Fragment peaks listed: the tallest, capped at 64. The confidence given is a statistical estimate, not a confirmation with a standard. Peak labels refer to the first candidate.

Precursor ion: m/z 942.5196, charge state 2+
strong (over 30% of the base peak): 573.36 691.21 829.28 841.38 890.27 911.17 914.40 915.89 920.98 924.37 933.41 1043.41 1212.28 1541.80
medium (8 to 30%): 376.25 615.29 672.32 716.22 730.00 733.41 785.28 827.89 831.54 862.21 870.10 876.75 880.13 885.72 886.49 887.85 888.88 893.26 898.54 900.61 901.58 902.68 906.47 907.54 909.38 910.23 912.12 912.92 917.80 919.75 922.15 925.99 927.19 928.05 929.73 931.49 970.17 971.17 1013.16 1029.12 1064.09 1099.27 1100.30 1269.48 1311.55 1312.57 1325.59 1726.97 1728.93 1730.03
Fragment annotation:
- b3, 573.36
- y7, 615.29
- b4, 672.32
- b5, 785.28
- y9, 841.38
- b6, 914.40
- parent-H2O^2, 933.41
- y10, 970.17
- y10 isotope, 971.17
- b7, 1043.41
- y11, 1099.27
- y11 isotope, 1100.30
- y12, 1212.28
- b9, 1269.48
- y13, 1311.55
- y13 isotope, 1312.57
- y15, 1541.80
Likeliest peptide: [TMT6plex]-LTEVLEEPEAAGGIAR
Conf.: 90%
Intensity explained: 36% | Protein: WAP, Kazal, immunoglobulin, Kunitz and NTR domain-containing protein 1 (WFIKKN1, Q96NZ8) | Protein positions: 441-456 | Organism: Homo sapiens | Precursor neutral mass: 1883.025 Da | Order taken from the database: T2-E3, P8-E9, A10-R16

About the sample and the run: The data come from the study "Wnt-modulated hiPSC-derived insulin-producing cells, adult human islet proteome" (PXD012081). This sample is of Homo sapiens origin. Sample details: run type: fraction series; material: hiPSC-derived pancreatic endocrine cells and adult pancreatic islets (mixed in TMT pool); extract: basic pH reversed-phase peptide fraction. Enzyme: trypsin. Instrument: Orbitrap Fusion (fragmentation by CID). Expect fragment mass errors of up to 0.5 m/z.